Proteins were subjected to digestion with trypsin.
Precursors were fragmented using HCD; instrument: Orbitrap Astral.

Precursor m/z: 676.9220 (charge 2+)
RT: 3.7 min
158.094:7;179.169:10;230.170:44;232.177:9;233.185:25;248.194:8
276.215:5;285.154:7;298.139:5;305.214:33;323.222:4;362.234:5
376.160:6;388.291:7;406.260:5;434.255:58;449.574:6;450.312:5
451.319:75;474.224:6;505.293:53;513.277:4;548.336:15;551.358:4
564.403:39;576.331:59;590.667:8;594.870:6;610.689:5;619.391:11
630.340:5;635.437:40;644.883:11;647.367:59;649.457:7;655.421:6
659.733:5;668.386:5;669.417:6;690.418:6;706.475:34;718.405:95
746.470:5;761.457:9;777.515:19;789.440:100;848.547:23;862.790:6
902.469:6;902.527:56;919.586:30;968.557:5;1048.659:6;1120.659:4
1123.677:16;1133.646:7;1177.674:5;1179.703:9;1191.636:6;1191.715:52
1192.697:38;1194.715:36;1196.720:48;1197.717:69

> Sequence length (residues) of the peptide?
It contains 8 residues.

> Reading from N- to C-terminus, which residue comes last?
K, that is, lysine.

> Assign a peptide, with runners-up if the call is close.
(+304.21)-EAAAAALK(+304.21)
Reliability: 0.99

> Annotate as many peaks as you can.
* 451.319 = y1 +K(+304.21)
* 564.403 = y2 +L
* 635.437 = y3 +A
* 706.475 = y4 +A
* 777.515 = y5 +A
* 848.547 = y6 +A
* 919.586 = y7 +A
* 434.255 = b1 +(+304.21)-E
* 505.293 = b2 +A
* 576.331 = b3 +A
* 647.367 = b4 +A
* 718.405 = b5 +A
* 789.440 = b6 +A
* 902.527 = b7 +L
* 406.260 = a1
* 548.336 = a3
* 285.154 = AAAA internal
* 305.214 = whole tag